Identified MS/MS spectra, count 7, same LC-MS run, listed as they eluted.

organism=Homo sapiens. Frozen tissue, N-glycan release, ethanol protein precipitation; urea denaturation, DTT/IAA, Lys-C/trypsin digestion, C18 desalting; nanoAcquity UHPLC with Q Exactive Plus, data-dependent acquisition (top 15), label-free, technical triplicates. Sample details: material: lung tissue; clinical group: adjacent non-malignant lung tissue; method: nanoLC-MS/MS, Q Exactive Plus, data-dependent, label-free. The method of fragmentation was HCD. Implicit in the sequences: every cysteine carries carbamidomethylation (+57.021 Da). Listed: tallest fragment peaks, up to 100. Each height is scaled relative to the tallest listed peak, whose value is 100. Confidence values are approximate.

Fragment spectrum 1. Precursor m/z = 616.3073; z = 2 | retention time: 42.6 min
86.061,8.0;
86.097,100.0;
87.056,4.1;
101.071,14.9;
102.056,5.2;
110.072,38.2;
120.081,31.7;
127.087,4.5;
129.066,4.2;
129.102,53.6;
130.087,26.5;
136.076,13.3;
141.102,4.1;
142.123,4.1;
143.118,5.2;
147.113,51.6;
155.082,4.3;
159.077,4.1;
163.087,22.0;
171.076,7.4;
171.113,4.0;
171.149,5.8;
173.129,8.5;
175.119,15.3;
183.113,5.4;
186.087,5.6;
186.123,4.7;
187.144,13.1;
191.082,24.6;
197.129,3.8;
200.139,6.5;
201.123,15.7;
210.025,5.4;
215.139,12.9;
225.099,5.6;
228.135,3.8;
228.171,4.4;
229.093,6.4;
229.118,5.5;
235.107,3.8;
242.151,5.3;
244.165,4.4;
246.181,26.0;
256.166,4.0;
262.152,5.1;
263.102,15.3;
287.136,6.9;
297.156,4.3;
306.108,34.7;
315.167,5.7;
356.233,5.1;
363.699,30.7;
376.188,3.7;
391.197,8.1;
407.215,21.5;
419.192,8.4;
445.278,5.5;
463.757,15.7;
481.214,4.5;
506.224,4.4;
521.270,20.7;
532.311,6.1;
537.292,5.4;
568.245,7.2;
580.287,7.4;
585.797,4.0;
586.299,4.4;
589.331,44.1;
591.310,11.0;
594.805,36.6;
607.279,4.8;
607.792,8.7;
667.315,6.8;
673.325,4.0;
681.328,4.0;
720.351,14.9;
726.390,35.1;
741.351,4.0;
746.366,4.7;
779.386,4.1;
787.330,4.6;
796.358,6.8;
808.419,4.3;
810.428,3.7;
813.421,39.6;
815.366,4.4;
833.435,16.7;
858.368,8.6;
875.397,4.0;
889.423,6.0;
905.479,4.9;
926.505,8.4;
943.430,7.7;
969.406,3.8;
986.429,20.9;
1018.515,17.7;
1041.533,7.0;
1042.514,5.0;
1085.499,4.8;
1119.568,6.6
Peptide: (+43.01)-FDLSHGSAQVK [high, 99%]
Bond coverage: 10 of 10
Stretches of unproven order: none
Explained peaks: imm. L/I (86.097), y1-H2O (129.102), y1 (147.113), y6 (589.331), y8 (813.421), imm. H (110.072), y7 (726.390), b2 (306.108), imm. F (120.081), y7(2+) (363.699), y1-NH3 (130.087), y2 (246.181), b1 (191.082), a1 (163.087), y8(2+) (407.215), b9 (986.429), y10(2+) (521.270), internal LS (201.123), y9(2+) (463.757), imm. Q (101.071), prec-NH3(2+) (607.792), b8 (858.368), internal LS-CO (173.129), b3 (419.192), y9 (926.505), a3 (391.197), y10 (1041.533), internal SAQ (287.136), internal QV-CO (200.139), y5 (532.311), internal SH (225.099), internal DL (229.118), y4 (445.278), internal LS-H2O (183.113), b10 (1085.499), b7 (787.330), b4 (506.224), y2-H2O (228.171), internal SA (159.077), internal QV (228.135), b9-NH3 (969.406)

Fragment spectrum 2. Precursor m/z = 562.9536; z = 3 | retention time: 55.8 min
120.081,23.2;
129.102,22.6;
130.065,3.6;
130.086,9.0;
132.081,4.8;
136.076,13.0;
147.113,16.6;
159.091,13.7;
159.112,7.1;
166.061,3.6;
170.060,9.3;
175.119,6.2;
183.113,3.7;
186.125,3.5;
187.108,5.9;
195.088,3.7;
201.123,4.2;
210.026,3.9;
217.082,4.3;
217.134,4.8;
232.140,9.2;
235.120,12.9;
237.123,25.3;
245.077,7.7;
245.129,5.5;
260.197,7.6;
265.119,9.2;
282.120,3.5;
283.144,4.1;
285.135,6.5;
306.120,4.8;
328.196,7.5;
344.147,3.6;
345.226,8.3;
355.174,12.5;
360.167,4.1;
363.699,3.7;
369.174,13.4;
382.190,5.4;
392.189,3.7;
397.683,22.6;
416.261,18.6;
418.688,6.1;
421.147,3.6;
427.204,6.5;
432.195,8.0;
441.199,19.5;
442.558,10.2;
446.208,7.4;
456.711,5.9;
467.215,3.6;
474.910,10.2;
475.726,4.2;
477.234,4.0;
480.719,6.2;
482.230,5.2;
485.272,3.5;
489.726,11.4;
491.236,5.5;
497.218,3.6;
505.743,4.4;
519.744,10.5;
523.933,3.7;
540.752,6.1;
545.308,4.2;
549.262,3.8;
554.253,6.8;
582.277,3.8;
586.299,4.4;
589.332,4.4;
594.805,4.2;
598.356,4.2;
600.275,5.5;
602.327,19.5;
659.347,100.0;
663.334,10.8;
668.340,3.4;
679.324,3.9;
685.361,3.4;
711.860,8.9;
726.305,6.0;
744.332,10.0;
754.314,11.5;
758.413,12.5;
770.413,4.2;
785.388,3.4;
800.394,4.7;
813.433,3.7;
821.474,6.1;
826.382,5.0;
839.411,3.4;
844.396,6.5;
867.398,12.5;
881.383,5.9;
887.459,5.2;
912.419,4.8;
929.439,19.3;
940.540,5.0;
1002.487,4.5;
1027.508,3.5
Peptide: WGKVN(+0.98)VDEVGGEALGR [high, 99%]
Bond coverage: 11 of 15
Stretches of unproven order: W1-N5
Explained peaks: y7 (659.347), y6 (602.327), b8 (929.439), y4 (416.261), imm. W (159.091), y8 (758.413), b3-NH3 (355.174), y2 (232.140), y3 (345.226), y3-NH3 (328.196), y1 (175.119), b8-NH3(2+) (456.711), y12-NH3(2+) (600.275), y9 (887.459), b8-NH3 (912.419), b7 (800.394), y10 (1002.487), b5 (586.299), y5 (545.308), b7-NH3(2+) (392.189), internal VDE (344.147), b6 (685.361), b6-NH3 (668.340)

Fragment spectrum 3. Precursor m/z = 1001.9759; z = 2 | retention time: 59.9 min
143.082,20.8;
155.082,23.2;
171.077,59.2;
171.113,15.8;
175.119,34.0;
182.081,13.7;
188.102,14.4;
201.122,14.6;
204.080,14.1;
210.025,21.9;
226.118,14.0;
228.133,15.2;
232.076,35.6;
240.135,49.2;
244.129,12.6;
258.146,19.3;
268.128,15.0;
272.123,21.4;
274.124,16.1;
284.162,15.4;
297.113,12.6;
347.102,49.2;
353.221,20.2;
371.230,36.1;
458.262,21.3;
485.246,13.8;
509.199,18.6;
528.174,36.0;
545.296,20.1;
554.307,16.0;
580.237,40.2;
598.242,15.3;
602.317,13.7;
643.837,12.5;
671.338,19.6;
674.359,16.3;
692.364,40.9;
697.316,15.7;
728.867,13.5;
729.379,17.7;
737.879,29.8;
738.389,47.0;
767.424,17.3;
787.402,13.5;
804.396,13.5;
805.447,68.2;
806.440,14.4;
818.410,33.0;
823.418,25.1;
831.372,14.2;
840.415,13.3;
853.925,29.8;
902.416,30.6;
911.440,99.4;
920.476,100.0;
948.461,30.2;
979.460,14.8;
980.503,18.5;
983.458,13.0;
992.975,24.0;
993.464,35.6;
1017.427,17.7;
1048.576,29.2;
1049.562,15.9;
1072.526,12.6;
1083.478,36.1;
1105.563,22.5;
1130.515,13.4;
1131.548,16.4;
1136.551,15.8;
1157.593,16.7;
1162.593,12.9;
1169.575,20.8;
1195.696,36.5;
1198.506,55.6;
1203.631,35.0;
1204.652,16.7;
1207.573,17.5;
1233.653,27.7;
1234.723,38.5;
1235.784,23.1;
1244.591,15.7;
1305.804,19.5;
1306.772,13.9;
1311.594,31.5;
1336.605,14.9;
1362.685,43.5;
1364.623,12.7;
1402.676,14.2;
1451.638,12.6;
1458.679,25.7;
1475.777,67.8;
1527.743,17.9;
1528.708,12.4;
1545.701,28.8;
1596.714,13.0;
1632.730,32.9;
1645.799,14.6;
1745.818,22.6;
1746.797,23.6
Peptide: KELSSFIDKGQELCADY [high, 99%]
Bond coverage: 14 of 16
Stretches of unproven order: K1-E2, G10-Q11
Explained peaks: b8 (920.476), b16(2+) (911.440), b7 (805.447), b13 (1475.777), y10 (1198.506), b2-H2O (240.135), internal CAD (347.102), b13(2+) (738.389), b12 (1362.685), b6 (692.364), b3 (371.230), y9 (1083.478), y4 (528.174), internal CA (232.076), prec-NH3(2+) (993.464), b14(2+) (818.410), y14 (1632.730), y11 (1311.594), b15(2+) (853.925), b9 (1048.576), y13 (1545.701), b11 (1233.653), y12 (1458.679), prec-H2O(2+) (992.975), y15 (1745.818), b4 (458.262), b3-H2O (353.221), b5 (545.296), b2 (258.146), b13-H2O(2+) (729.379), b6-H2O (674.359), internal LC (274.124), internal LS (201.122), internal CA-CO (204.080), y1 (182.081), y2 (297.113), internal DK (244.129)

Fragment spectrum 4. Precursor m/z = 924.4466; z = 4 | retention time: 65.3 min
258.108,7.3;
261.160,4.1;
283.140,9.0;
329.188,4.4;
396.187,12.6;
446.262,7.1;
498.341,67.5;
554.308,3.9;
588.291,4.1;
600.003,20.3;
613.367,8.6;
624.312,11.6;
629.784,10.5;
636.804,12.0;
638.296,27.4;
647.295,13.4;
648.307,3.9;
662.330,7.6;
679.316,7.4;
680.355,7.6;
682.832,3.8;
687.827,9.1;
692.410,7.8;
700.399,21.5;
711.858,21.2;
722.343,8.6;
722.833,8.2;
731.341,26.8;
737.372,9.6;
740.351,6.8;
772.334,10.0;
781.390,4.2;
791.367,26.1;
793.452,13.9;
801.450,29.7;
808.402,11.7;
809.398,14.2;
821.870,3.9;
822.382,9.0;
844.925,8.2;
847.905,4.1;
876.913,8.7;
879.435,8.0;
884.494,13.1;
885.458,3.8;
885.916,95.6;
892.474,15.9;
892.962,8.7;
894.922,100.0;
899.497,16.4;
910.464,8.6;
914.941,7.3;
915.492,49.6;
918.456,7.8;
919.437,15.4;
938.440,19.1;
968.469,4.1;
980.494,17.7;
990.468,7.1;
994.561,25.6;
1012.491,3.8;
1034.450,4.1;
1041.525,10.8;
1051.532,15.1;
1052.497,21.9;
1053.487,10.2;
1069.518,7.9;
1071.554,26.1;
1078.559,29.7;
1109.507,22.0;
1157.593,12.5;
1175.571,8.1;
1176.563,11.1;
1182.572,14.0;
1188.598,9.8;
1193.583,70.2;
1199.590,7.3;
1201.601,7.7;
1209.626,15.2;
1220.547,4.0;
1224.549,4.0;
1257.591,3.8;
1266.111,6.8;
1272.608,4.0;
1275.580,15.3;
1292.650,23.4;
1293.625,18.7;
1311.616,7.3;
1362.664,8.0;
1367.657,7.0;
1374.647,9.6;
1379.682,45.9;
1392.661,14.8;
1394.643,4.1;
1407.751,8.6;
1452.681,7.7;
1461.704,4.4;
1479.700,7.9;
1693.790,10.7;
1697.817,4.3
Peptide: VFSYGPEKIQGM(+15.99)EHLENGPSVSVDYNTSDPLIR [fairly high, 90%]
Bond coverage: 10 of 32
Stretches of unproven order: V1-M12, E13-V21, P30-R33
Explained peaks: y10 (1193.583), y4 (498.341), y8 (915.492), y12 (1379.682), y7 (801.450), y9 (1078.559), y11 (1292.650), y6 (700.399), y10-NH3 (1176.563), b11-H2O (1188.598), y5 (613.367), y10-H2O (1175.571), y12-NH3 (1362.664), y21(3+) (781.390), y10-H2O(2+) (588.291)

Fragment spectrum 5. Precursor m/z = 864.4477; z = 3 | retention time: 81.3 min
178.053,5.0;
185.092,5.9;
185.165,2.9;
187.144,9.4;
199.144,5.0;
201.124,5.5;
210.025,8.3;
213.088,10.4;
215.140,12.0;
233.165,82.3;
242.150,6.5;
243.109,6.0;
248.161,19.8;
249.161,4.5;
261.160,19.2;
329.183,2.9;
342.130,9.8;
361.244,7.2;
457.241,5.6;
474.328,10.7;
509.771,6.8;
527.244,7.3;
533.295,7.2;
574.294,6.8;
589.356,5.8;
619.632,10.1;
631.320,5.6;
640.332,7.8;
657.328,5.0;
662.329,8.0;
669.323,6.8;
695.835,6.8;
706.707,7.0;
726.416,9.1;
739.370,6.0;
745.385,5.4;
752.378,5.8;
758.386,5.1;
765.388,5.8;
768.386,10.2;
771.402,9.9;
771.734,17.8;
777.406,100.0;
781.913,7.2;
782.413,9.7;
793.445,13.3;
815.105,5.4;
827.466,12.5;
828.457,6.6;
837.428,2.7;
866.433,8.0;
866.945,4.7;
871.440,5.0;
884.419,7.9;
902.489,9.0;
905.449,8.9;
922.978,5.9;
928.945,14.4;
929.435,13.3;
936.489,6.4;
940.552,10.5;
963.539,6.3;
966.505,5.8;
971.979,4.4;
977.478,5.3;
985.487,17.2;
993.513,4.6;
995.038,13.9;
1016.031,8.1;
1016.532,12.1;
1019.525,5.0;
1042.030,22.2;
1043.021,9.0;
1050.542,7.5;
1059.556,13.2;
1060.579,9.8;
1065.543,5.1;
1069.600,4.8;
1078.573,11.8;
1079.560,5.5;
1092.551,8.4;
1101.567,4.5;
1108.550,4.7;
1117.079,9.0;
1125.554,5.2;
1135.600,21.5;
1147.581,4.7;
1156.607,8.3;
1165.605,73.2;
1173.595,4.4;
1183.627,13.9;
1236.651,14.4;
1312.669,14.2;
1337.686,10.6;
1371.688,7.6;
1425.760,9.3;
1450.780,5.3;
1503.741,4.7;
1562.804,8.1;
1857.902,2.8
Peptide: FLPDEGKLQHLENELTHDIITK picked at isotope +1 [fairly high, 90%]
Bond coverage: 18 of 21
Stretches of unproven order: G6-K7, L8-Q9, T21-K22
Explained peaks: y20(3+) (777.406), a2 (233.165), b10 (1165.605), y2 (248.161), b2 (261.160), y11 (1312.669), y17(2+) (995.038), y10 (1183.627), y18(2+) (1059.556), y7 (827.466), y4 (474.328), y8 (940.552), internal PDE (342.130), y13(2+) 13C (782.413), y12 (1425.760), y6 (726.416), y15(2+) (902.489), y19(2+) (1117.079), y20-H2O(2+) (1156.607), y13 (1562.804), internal PDEGKL (640.332), y18-H2O(2+) (1050.542), internal PDEGK (527.244), y3 (361.244), y13(2+) (781.913), b10-H2O(2+) (574.294), y5 (589.356), b13-H2O(2+) (752.378), b11-NH3(2+) (631.320), y21(3+) (815.105), y9 (1069.600), y19-NH3(2+) (1108.550), b10-H2O (1147.581), b13-H2O (1503.741), y14-NH3(2+) (837.428)

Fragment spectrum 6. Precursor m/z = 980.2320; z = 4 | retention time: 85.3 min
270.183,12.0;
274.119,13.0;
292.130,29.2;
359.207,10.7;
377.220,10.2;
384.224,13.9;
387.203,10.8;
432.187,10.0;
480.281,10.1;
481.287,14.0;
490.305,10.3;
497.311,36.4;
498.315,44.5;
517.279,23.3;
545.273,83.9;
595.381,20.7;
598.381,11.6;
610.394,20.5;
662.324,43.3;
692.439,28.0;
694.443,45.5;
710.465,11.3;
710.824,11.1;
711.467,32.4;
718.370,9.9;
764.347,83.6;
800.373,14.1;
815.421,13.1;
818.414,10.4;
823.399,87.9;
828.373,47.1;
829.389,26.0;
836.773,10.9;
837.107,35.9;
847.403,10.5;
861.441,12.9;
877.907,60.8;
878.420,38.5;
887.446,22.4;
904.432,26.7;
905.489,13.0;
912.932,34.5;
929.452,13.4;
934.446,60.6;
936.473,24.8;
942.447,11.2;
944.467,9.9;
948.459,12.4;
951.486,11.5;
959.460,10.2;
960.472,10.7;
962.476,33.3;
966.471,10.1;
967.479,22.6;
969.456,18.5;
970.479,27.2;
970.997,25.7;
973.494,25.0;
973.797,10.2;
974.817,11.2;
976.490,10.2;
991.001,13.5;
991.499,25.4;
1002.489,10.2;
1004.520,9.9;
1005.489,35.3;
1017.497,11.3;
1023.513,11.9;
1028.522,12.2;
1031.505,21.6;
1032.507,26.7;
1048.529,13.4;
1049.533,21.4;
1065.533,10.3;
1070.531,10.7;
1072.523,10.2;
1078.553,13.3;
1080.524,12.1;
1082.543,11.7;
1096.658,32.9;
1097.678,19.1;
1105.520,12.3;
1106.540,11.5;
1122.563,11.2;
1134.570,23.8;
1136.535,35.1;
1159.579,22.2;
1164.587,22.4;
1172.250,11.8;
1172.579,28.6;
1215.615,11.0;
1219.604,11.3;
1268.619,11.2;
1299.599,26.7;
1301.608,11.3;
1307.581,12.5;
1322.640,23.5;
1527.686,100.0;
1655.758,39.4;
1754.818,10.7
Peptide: FGSILTTTDIDKDSNTDILLVGAPMYMGTEKEEQGK [fairly high, 90%]
Bond coverage: 16 of 35
Stretches of unproven order: F1-S3, I4-D9, K12-D17, G22-A23, P24-M25, K31-K36
Explained peaks: y13 (1527.686), y13(2+) (764.347), y16(2+) (877.907), y17(2+) (934.446), y15(2+) (828.373), y15 (1655.758), y9 (1005.489), y10 (1136.535), b17(2+) (912.932), b3 (292.130), b17-NH3(2+) (904.432), y11 (1299.599), y7-H2O (829.389), y18(2+) 13C (991.499), b9 (936.473), b11 (1164.587), b10 (1049.533), b18(2+) (969.456), y18(2+) (991.001), b3-H2O (274.119), y8 (948.459), internal LVG (270.183), b20(2+) (1082.543), b19-NH3(2+) (1017.497), b4-H2O (387.203), y16 (1754.818), b18-H2O(2+) (960.472), y7 (847.403), y6 (718.370)

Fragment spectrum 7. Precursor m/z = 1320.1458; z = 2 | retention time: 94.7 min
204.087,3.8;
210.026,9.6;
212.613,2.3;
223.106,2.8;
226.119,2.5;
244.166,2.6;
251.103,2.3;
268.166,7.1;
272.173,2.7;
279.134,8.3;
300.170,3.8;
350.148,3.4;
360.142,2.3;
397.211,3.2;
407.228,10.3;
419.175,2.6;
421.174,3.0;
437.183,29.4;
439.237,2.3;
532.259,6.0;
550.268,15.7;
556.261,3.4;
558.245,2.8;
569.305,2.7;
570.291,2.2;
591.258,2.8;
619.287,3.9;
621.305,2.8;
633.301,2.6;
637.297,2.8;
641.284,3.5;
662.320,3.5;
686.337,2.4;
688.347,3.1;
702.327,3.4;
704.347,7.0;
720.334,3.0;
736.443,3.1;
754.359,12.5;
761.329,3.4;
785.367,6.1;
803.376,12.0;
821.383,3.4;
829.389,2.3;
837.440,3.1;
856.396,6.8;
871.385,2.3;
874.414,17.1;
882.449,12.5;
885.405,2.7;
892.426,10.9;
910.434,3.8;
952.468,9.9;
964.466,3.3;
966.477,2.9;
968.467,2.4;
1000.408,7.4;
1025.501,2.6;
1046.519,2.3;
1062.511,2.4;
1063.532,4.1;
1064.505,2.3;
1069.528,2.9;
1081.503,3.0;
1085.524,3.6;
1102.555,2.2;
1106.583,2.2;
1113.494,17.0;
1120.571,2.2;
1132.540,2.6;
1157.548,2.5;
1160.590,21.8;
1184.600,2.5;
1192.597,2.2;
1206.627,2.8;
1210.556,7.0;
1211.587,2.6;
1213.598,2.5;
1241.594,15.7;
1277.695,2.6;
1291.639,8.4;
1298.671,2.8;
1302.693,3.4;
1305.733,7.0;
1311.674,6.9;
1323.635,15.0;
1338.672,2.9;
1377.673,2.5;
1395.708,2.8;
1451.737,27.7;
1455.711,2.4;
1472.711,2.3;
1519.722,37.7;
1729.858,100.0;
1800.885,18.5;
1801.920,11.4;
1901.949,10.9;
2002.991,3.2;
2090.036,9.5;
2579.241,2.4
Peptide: SYWLSTTAPLPMMPVAEDEIKPY [high, 99%]
Bond coverage: 14 of 22
Stretches of unproven order: S1-Y2, P9-L10, P11-M12, A16-I20, P22-Y23
Explained peaks: y15 (1729.858), y13 (1519.722), b3 (437.183), y10 (1160.590), y16 (1800.885), b4 (550.268), b8-H2O (892.426), y17 (1901.949), y3 (407.228), y19 (2090.036), y11 (1291.639), y2 (279.134), internal PVA (268.166), b4-H2O (532.259), y9 (1063.532), b5-H2O (619.287), internal WL (300.170), b8 (910.434), internal PVAEDE (641.284), internal PMMPV (556.261), b7-H2O (821.383), internal YW (350.148), y8 (964.466), y18 (2002.991), internal PVAE (397.211), b6-H2O (720.334), a2 (223.106), b5 (637.297), b3-H2O (419.175), internal PLPM (439.237), b2 (251.103), internal PMM (360.142), b10-H2O (1102.555), b10 (1120.571)